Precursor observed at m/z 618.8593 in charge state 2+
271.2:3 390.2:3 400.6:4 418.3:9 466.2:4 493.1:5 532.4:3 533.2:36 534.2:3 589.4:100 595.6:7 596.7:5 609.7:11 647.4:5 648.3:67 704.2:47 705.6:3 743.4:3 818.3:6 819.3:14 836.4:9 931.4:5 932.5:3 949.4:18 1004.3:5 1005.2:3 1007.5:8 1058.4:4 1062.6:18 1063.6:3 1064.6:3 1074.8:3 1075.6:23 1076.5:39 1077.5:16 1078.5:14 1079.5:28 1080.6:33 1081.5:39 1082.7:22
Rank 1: (itraq8)-LDDSTLLR
Estimated confidence: 99%
Competing matches: none in contention
Chemical formula: C46[13C]7H93N14[15N]O18
Intensity explained: 56%
Observed mass: 1235.704 Da
Assigned peaks:
- y5, 589.4
- y6, 704.2
- y7, 819.3
- b1, 418.3
- b2, 533.2
- b3, 648.3
- b5, 836.4
- b6, 949.4
- b7, 1062.6
- y2-NH3, 271.2
- b5-H2O, 818.3
- b6-H2O, 931.4
- a1, 390.2
- precursor-H2O²⁺, 609.7
- b2 M+1, 534.2
- b6-H2O M+1, 932.5
- b7 M+1, 1063.6

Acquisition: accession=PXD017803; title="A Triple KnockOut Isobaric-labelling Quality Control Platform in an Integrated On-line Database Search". The specimen is from Saccharomyces cerevisiae. The protease used was trypsin. Precursors were fragmented using CID. The fragment scans are low resolution (about ±0.5 m/z).